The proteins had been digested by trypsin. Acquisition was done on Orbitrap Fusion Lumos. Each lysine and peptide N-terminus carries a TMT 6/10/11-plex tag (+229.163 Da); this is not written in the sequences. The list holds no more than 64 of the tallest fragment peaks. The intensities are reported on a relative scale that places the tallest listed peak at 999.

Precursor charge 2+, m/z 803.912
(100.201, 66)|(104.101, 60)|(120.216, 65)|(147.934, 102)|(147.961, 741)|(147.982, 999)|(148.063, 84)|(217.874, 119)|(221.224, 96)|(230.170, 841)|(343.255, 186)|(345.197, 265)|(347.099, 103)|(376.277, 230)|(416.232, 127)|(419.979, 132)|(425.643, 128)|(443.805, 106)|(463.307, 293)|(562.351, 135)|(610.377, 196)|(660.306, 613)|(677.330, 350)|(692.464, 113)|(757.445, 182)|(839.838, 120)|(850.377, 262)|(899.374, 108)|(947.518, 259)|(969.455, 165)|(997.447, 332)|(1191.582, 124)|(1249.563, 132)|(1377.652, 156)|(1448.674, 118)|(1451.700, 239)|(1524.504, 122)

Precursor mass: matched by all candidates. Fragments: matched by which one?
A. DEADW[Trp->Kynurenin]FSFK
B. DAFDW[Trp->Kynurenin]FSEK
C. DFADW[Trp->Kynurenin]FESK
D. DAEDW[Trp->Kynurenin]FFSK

D

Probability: 90%
Peak annotations: 230.17 -> tag ion | 660.31 -> b4 | 997.45 -> b6 | 463.31 -> y2 | 345.20 -> b1 | 850.38 -> b5 | 947.52 -> y5 | 376.28 -> y1 | 610.38 -> y3 | 757.45 -> y4 | 969.46 -> a6 | 416.23 -> b2 | 1191.58 -> y7